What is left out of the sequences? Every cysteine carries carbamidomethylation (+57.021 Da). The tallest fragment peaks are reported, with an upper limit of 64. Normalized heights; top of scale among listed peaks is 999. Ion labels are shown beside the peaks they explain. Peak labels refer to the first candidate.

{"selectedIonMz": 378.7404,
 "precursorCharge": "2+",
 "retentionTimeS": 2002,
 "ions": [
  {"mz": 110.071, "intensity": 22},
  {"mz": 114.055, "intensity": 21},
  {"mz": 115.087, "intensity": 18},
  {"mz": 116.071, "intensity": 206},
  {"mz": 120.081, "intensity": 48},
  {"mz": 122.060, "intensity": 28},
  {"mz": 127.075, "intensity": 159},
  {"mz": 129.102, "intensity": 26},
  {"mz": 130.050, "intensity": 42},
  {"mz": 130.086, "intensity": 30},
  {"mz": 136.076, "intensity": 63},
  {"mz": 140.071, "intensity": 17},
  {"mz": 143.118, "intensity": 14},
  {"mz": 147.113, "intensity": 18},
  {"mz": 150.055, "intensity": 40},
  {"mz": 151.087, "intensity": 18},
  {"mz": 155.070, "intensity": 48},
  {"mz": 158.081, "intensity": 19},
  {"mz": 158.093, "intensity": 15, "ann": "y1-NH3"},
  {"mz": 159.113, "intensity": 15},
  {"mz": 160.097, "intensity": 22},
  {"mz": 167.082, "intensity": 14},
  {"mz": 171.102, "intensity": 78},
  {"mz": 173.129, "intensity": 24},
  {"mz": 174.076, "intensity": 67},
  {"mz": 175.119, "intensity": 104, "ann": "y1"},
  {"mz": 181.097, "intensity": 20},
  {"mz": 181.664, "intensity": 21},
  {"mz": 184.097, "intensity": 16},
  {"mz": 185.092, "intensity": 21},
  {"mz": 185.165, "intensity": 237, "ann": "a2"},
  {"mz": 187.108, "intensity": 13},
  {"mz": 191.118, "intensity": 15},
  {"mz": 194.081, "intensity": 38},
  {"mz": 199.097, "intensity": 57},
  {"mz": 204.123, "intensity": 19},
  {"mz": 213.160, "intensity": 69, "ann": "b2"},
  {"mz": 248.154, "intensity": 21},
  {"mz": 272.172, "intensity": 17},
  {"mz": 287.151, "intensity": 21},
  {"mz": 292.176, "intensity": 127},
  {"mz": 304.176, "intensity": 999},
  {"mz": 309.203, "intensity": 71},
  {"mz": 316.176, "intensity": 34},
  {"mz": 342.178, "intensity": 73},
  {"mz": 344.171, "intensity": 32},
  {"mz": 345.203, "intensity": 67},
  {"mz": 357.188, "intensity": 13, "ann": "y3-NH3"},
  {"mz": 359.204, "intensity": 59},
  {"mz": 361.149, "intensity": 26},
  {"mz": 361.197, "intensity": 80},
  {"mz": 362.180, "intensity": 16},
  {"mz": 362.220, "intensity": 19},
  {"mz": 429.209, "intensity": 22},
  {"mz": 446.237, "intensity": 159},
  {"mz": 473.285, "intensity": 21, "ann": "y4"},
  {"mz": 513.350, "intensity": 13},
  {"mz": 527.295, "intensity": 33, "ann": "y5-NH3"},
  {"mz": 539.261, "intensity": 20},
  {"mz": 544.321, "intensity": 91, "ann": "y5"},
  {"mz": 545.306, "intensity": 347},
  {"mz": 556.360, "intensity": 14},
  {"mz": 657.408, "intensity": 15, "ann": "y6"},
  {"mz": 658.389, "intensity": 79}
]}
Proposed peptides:
1. VLAVAQR: good, 90%
Calculated monoisotopic mass: 755.4654 Da; Error: +1.2 ppm; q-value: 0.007; Precursor neutral mass: 755.466 Da; Residues the ladder does not order: V4-Q6

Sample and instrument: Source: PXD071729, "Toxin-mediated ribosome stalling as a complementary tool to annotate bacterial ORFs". Sample origin: Mycobacterium tuberculosis H37Rv. Proteins were subjected to digestion with trypsin. Instrument | Orbitrap Eclipse.